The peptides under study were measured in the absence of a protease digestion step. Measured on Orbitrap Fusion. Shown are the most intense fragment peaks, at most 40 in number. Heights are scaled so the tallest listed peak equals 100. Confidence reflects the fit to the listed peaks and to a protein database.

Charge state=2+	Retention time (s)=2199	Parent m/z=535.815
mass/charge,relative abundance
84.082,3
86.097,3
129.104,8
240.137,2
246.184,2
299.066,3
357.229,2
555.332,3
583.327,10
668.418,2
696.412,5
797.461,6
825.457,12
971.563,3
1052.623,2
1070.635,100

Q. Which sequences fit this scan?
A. RTVPEIEKV
Probability: 99%

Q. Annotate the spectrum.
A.
imm(K-NH3) 84.082
imm(L/I) 86.097
y2 246.184
b3 357.229
a5 555.332
b5 583.327
a6 668.418
b6 696.412
a7 797.461
b7 825.457
precursor 1070.635

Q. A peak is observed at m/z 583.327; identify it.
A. Peak m/z 583.327 -> b5: the first 5 residues (RTVPE), charge 1+.

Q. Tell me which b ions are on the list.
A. b3, b5, b6 and b7.

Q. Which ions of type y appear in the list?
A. y2.